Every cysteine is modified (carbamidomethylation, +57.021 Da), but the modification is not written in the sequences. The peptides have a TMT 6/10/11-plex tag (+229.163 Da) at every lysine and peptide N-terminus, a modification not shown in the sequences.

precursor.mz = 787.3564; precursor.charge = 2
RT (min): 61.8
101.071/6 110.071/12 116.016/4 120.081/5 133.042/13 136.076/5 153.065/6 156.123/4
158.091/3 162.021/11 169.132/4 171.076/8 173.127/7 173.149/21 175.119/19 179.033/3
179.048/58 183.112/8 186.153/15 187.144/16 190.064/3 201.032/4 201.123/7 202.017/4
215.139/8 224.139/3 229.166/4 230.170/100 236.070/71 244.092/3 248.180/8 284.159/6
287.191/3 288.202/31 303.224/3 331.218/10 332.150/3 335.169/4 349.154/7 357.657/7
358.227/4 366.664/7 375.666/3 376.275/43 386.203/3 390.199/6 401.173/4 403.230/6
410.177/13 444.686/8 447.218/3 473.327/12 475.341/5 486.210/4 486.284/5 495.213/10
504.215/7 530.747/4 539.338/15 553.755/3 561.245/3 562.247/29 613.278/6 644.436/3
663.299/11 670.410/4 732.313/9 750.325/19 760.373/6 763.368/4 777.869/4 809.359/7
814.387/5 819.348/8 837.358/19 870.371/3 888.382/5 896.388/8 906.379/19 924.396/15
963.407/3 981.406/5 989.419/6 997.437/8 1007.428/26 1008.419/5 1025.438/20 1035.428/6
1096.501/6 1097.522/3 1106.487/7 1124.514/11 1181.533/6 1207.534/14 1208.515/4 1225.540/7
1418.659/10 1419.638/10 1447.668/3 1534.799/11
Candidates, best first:
* CGDTSSSTVTLGC: almost certain
Calculated monoisotopic mass: 1572.6963 Da; Mass error: +1.3 ppm; Cleavages seen: 12 of 12; Species: Bos taurus; Neutral mass: 1572.698 Da
Assignments: 179.048 (y1 +C), 236.070 (y2 +G), 349.154 (y3 +L), 390.199 (b1 +C), 447.218 (b2 +G), 562.247 (b3 +D), 663.299 (b4 +T), 750.325 (b5 +S), 837.358 (b6 +S), 924.396 (b7 +S), 1025.438 (b8 +T), 1124.514 (b9 +V), 1225.540 (b10 +T), 732.313 (b5-H2O), 819.348 (b6-H2O), 906.379 (b7-H2O), 1007.428 (b8-H2O), 1106.487 (b9-H2O), 1207.534 (b10-H2O), 809.359 (a6), 997.437 (a8), 133.042 (imm(C(cam))), 230.170 (intact tag)

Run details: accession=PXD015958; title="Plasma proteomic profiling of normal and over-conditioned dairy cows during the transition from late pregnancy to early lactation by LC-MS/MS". The sample derives from Bos taurus. The study asks how the plasma proteome of dairy cows changes during the transition from late pregnancy to early lactation, and whether it differs between over-conditioned (high body condition score) and normal cows. Plasma from 5 cows per group at days -49, +7 and +21 relative to calving was measured by TMT 10plex quantitative proteomics, with a pooled internal standard in each plex. Conditions of this sample: strain: Holstein; material: blood plasma. The protease used was trypsin. Data acquired on Q Exactive Plus.